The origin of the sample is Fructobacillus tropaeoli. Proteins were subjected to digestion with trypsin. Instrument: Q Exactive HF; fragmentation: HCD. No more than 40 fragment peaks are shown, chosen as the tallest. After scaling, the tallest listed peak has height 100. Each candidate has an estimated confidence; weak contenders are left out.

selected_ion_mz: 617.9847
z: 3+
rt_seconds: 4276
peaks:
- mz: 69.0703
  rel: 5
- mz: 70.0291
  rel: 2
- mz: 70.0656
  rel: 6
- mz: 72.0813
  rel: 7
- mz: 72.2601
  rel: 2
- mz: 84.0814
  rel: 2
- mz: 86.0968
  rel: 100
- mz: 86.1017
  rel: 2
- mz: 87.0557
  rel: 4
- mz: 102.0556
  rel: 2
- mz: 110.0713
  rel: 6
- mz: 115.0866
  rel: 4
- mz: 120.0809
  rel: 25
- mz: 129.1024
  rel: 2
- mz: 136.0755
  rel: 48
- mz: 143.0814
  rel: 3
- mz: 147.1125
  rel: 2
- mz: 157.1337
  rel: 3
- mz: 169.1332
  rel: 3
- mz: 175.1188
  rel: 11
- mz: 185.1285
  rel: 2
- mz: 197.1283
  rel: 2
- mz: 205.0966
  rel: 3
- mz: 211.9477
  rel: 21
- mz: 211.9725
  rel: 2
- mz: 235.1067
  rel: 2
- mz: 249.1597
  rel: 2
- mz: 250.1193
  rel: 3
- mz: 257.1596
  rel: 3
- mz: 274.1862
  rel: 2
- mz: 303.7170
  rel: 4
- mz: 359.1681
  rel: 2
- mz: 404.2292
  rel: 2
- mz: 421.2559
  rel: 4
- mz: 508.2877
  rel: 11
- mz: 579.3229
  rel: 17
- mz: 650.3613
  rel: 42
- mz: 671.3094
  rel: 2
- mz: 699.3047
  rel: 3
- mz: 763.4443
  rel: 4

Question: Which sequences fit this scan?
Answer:
* FGLDHEINYIAASFVR (prob. 0.99)

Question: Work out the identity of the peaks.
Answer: 72.0813 [Imm-V], 86.0968 [Imm-L/I], 87.0557 [Imm-N], 102.0556 [Imm-E], 110.0713 [Imm-H], 115.0866 [internal-AA-CO], 120.0809 [Imm-F], 136.0755 [Imm-Y], 143.0814 [internal-AA], 157.1337 [internal-IA-CO], 175.1188 [y1], 185.1285 [internal-IA], 205.0966 [b2], 235.1067 [internal-SF], 257.1596 [y2-NH3], 274.1862 [y2], 404.2292 [y3-NH3], 421.2559 [y3], 508.2877 [y4], 579.3229 [y5], 650.3613 [y6], 671.3094 [a6], 699.3047 [b6], 763.4443 [y7]

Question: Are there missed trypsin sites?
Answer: The peptide contains none.

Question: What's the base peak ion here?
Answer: m/z 86.0968, ion Imm-L/I, the immonium ion of leucine or isoleucine.